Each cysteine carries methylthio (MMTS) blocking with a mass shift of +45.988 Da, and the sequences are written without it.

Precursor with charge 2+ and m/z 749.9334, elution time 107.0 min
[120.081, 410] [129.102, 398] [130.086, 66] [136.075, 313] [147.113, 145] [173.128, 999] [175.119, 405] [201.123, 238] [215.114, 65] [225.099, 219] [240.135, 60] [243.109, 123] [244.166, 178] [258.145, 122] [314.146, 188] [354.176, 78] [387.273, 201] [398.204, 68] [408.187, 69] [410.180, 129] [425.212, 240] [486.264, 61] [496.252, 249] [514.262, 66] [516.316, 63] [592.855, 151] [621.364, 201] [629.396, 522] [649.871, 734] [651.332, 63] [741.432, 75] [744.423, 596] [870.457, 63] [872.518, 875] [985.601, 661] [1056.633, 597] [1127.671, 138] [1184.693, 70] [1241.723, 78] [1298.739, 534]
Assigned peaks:
* 175.119 = y1
* 387.273 = y3
* 516.316 = y4
* 629.396 = y5
* 744.423 = y6
* 872.518 = y7
* 985.601 = y8
* 1056.633 = y9
* 1127.671 = y10
* 1184.693 = y11
* 592.855 = y11++
* 1241.723 = y12
* 621.364 = y12++
* 1298.739 = y13
* 649.871 = y13++
* 201.123 = b2
* 258.145 = b3
* 514.262 = b7
* 870.457 = b10
* 240.135 = b3-H2O
* 354.176 = b5-H2O
* 425.212 = b6-H2O
* 496.252 = b7-H2O
* 173.128 = a2
* 486.264 = a7
* 243.109 = internal-GGGA
Sequence: SLGGGAALKDIEIVR
Reliability: 0.99
Other contenders: none
PTMs: none
Calculated mass: 1497.8515 Da
Explained intensity: 77%
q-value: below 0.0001
Neutral mass: 1497.852 Da
Order not fixed by the main ion series: S1-L2, I13-V14

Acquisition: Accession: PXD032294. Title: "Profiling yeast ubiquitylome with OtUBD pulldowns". Species: Saccharomyces cerevisiae. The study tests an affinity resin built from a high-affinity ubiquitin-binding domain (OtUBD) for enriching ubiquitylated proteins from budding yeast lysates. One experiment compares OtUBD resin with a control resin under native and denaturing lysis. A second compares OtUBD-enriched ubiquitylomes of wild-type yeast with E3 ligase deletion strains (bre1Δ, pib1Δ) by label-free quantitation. Sample details: material: whole cell lysate, affinity pulldown eluate; medium: YPD; time: mid-exponential phase. Proteolysis: trypsin. Source instrument: Q Exactive.